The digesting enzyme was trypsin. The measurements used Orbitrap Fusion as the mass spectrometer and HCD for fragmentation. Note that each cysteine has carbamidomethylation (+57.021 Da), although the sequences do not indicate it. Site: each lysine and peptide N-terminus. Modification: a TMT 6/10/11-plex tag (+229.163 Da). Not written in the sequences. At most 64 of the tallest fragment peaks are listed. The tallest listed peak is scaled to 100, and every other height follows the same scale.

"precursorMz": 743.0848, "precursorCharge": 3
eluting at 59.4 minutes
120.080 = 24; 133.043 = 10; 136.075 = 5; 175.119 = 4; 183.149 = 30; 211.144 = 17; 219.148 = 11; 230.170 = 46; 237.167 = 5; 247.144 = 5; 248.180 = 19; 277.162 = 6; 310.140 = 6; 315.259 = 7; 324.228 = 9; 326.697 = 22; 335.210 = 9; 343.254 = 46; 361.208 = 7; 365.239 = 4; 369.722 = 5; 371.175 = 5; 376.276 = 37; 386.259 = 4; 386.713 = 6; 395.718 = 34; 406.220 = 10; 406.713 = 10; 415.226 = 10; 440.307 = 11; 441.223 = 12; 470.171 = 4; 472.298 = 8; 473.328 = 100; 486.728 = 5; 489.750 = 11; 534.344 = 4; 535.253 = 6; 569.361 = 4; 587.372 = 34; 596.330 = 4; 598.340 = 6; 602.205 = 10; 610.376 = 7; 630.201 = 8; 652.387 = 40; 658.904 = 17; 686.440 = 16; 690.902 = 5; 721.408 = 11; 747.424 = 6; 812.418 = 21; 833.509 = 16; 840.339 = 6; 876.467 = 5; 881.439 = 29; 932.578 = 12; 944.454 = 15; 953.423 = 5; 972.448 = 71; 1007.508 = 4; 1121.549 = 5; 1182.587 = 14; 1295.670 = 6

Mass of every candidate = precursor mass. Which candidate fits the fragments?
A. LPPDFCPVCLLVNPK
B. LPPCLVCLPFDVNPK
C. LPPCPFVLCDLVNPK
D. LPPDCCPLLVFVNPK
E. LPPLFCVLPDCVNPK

D. Series b and y, matched ions: 8 for A, 7 for B, 7 for C, 14 for D and 7 for E.

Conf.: 0.99
Assigned peaks:
y1: 376.28
y2: 473.33
y2++: 237.17
y3: 587.37
y4: 686.44
y5: 833.51
y6: 932.58
b1: 343.25
b2: 440.31
b4: 652.39
b5: 812.42
b6: 972.45
b8: 1182.59
b9: 1295.67
y3-H2O: 569.36
y4-NH3++: 335.21
a1: 315.26
a6: 944.45
int. PL-CO: 183.15
int. PL: 211.14
int. VF-CO: 219.15
int. VF: 247.14
int. PPD: 310.14
int. PLL: 324.23
int. CPL: 371.18
int. PPDC: 470.17
int. PPDCC: 630.20
immonium F: 120.08
immonium C(cam): 133.04
tag ion: 230.17